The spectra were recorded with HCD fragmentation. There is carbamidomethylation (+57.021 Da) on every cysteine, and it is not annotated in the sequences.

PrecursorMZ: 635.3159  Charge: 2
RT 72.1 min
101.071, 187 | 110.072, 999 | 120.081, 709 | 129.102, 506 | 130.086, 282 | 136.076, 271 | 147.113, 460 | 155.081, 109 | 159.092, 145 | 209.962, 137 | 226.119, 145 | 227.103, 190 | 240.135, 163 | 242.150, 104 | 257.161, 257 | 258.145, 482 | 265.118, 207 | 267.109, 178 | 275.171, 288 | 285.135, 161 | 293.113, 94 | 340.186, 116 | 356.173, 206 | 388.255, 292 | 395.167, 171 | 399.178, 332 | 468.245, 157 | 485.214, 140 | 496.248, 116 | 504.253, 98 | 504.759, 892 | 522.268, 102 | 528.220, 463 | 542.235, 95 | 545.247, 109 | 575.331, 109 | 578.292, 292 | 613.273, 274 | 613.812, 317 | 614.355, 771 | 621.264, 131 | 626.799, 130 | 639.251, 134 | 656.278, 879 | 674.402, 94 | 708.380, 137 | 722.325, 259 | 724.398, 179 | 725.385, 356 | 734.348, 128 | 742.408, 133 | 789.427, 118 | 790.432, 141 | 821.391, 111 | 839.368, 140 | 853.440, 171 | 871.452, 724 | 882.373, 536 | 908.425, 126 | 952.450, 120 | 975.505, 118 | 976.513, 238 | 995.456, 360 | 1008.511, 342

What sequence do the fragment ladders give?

The precursor ion (m/z 635.3159, charge 2+) has a neutral mass of 1268.617 Da.

Beginning at water plus a proton (19.018), read the y ions from the C-terminus:
y1 147.113: +128.095 = K
y2 275.171: +128.058 = Q
y3 388.255: +113.084 = L/I
y5 614.355: +226.100 = a gap (could be E + P, in either order)
y6 742.408: +128.053 = Q
y7 871.452: +129.044 = E
y8 1008.511: +137.059 = H
Gap between the last y ion and the whole peptide (MH+): 261.11 = a gap (could be F + N, in either order)

Start at 1.007 (a proton) and follow the b series from the N-terminus:
b 399.178: +398.171 = residues not identified by this step
b 528.220: +129.042 = E
b 656.278: +128.058 = Q
b 882.373: +226.095 = a gap (could be E + P, in either order)
b 995.456: +113.083 = L/I
What remains between the final b ion and the whole peptide (MH+, less water)? 256.16 = a gap (could be K + Q, in either order)

What the steps support is [261.11 Da]HEQ[226.095 Da]LQK; they leave the rest open. Mass does not tell L from I, so L stands for either.

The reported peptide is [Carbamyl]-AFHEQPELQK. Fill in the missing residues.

[Carbamyl]-AF weighs 261.111, for the gap of 261.11.
PE weighs 226.095, for the gap of 226.095.
Whole peptide: calculated 1268.615 Da, measured 1268.617.

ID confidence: confident
Peak labels: 147.11 -> y1, 275.17 -> y2, 388.26 -> y3, 614.36 -> y5, 742.41 -> y6, 871.45 -> y7, 1008.51 -> y8, 504.76 -> y8^2, 578.29 -> y9^2, 399.18 -> b3, 528.22 -> b4, 656.28 -> b5, 882.37 -> b7, 995.46 -> b8, 129.10 -> y1-H2O, 130.09 -> y1-NH3, 257.16 -> y2-H2O, 258.15 -> y2-NH3, 724.40 -> y6-H2O, 725.39 -> y6-NH3, 853.44 -> y7-H2O, 496.25 -> y8-NH3^2, 639.25 -> b5-NH3, 626.80 -> parent-NH3^2, 226.12 -> internal QP, 227.10 -> internal PE, 242.15 -> internal LQ, 267.11 -> internal HE, 285.14 -> internal FH, 340.19 -> internal PEL, 395.17 -> internal HEQ, 468.25 -> internal QPEL, 542.24 -> internal FHEQ, 101.07 -> Q immonium, 110.07 -> H immonium, 120.08 -> F immonium
Looks chimeric with: GAFSSVSMSGGAGR (2+), giving 504.25 -> y6, 722.33 -> y8, 821.39 -> y9, 908.43 -> y10